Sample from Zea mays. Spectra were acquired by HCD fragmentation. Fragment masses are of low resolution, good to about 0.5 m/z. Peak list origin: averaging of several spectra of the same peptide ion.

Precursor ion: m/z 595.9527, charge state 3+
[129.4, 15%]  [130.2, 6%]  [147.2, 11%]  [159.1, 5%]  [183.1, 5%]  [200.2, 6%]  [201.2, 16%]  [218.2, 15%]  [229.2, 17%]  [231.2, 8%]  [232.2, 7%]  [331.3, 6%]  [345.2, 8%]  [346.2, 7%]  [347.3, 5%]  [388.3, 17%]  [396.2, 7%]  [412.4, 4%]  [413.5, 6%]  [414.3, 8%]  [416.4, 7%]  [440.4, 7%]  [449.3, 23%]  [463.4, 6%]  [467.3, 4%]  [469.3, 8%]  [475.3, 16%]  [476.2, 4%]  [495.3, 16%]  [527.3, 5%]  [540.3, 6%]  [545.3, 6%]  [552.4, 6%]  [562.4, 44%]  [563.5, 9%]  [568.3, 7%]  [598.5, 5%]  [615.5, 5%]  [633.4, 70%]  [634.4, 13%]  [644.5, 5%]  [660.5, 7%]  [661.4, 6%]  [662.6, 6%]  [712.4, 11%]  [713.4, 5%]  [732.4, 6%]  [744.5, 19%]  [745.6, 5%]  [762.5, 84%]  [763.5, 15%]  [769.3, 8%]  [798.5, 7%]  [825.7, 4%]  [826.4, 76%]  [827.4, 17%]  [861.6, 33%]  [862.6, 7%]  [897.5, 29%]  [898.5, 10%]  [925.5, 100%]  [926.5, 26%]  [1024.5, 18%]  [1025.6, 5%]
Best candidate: DEIHGC[Carbamidomethyl]GGVVEASSGLAK
Match probability: 99%
Theoretical neutral mass: 1784.8363 Da
Share of listed intensity explained: 74%
Cleavages seen: 14 of 17
Ions assigned:
147.2  y1
200.2  y2-H2O
201.2  y2-NH3
218.2  y2
331.3  y3
388.3  y4
463.4  b9^2
467.3  a4
475.3  y5
476.2  y5+i
495.3  b4
545.3  y6-NH3
552.4  b5
562.4  y6
563.5  y6+i
568.3  b11-H2O^2
615.5  y7-H2O
633.4  y7
634.4  y7+i
712.4  b6
713.4  b6+i
744.5  y8-H2O
745.6  y8-H2O+i
762.5  y8
763.5  y8+i
769.3  b7
826.4  b8
827.4  b8+i
861.6  y9
862.6  y9+i
925.5  b9
926.5  b9+i
1024.5  b10
1025.6  b10+i